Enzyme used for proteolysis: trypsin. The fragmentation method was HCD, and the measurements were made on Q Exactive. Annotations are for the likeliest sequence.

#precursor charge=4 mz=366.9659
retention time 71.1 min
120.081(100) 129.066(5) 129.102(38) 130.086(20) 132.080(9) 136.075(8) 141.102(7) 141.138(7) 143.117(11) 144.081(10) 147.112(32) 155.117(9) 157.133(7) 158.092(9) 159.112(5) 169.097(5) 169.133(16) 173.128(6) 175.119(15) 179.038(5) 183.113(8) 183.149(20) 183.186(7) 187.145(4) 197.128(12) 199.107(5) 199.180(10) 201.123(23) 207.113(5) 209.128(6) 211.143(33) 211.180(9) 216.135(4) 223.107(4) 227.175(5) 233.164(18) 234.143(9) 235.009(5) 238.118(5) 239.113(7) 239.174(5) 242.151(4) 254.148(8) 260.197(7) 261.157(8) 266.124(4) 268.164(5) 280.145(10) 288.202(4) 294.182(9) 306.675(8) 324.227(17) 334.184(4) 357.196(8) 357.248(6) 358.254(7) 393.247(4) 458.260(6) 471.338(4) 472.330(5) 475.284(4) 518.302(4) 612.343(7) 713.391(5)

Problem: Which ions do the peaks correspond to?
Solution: 129.10: y1-H2O, 130.09: y1-NH3, 147.11: y1, 183.15: a2, 211.14: b2, 216.14: y2-H2O, 234.14: y2, 306.68: y5(2+), 324.23: b3, 357.20: y6(2+), 458.26: y4-NH3, 475.28: y4, 612.34: y5, 713.39: y6

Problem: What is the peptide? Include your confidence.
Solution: IPLLSDLTHQISK
Estimated confidence: 0.99

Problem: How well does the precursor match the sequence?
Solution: The mass error is -0.2 ppm, as the calculated m/z is 366.9660.